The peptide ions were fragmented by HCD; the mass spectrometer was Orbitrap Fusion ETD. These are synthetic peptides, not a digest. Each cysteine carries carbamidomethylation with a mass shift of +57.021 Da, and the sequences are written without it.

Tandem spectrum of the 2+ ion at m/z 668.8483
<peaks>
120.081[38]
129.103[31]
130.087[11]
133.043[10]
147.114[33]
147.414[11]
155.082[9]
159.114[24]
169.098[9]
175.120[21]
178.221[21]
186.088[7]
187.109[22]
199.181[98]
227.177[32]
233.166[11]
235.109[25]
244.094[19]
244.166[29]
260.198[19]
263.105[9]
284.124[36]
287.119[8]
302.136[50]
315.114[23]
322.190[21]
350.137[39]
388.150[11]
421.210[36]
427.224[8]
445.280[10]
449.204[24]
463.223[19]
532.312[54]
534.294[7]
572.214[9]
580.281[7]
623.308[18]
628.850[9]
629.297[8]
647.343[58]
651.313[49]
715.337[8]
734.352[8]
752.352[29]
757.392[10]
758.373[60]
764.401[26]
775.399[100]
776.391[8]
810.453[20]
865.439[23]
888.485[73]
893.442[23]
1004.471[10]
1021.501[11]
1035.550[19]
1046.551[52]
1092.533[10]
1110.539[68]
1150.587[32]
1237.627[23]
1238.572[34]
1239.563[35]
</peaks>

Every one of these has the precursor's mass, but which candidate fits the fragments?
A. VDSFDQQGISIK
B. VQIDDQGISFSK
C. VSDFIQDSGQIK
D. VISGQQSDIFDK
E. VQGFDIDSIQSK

The peptide is VSDFIQDSGQIK (C). In terms of matched b and y ions, the counts are 7 for A, 2 for B, 13 for C, 2 for D and 2 for E.

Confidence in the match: 99%
Peak labels: y1 at 147.114; y2 at 260.198; y4 at 445.280; y5 at 532.312; y6 at 647.343; y7 at 775.399; y8 at 888.485; y9 at 1035.550; y10 at 1150.587; y11 at 1237.627; b2 at 187.109; b3 at 302.136; b4 at 449.204; y1-H2O at 129.103; y1-NH3 at 130.087; y7-H2O at 757.392; y7-NH3 at 758.373; b2-H2O at 169.098; b3-H2O at 284.124; a2 at 159.114; a4 at 421.210; internal-GQ at 186.088; internal-DF-CO at 235.109; internal-QD at 244.094; internal-DF at 263.105; internal-SDF at 350.137; internal-QDSG at 388.150; internal-SDFI at 463.223; imm(F) at 120.081; y7 13C at 776.391